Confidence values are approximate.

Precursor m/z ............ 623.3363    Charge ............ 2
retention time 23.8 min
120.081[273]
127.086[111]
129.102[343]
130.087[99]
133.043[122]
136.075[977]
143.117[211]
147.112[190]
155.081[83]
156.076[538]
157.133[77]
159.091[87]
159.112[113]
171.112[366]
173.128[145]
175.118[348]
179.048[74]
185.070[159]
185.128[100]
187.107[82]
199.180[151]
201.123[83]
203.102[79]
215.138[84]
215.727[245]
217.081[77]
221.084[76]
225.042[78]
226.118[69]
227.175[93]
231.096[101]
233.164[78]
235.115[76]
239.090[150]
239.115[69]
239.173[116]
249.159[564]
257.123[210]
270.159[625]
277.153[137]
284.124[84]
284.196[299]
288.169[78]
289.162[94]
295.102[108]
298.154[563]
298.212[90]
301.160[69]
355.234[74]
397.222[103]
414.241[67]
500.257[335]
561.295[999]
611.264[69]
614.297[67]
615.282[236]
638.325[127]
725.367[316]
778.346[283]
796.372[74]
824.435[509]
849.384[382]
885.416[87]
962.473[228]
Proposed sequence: VAILAYN[Deamidated]SHTR [98%]
Modified residues: deamidation on N7 | Elemental formula: C55H88N16O17 | Intensity explained: 29% | Organism: Mus musculus | Observed mass: 1244.658 Da | Residues the ladder does not order: V1-A2, S8-T10
Peak annotations:
136.075  immonium Y
143.117  a2
171.112  b2
175.118  y1
284.196  b3
298.212  int AIL
500.257  y4
615.282  y5
778.346  y6
849.384  y7
962.473  y8

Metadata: The analysed material came from Mus musculus. Enzyme used for proteolysis: trypsin. Spectra were recorded on Q Exactive HF using HCD fragmentation.